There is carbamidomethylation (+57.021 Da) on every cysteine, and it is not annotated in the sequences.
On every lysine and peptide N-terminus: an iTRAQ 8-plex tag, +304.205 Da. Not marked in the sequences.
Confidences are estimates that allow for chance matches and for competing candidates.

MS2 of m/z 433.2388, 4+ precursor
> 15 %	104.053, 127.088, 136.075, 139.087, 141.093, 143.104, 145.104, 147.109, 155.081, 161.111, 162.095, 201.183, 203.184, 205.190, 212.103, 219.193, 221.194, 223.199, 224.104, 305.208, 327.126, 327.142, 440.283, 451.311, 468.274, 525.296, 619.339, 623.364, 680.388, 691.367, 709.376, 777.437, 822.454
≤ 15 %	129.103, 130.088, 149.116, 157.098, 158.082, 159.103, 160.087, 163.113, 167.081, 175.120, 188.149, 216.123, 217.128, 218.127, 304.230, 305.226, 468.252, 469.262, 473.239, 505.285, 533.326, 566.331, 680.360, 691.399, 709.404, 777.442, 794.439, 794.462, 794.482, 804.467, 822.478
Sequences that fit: {"YGPSLMPGGDK": "very high, 99%"}
Formula: C63[13C]14H124N18[15N]2O22S
Theoretical neutral mass: 1728.9330 Da
Mass error: -4.0 ppm
Matched intensity: 38%
Species: Felis catus
Measured neutral mass: 1728.926 Da
Stretches of unproven order: P3-S4, G9-D10
What each peak is:
104.053	immonium M
136.075	immonium Y
212.103	PGG internal
440.283	a1+
451.311	y1+
468.274	b1+
525.296	b2+
623.364	y3+
680.388	y4+
691.367	b4-H2O+
709.376	b4+
777.442	y5+
804.467	b5-H2O+
822.478	b5+

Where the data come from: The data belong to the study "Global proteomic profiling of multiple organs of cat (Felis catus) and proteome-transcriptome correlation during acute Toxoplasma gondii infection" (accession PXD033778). organism=Felis catus. Recorded for this sample: time: 7 days post-infection. Enzyme: trypsin. Spectrometer: TripleTOF 5600.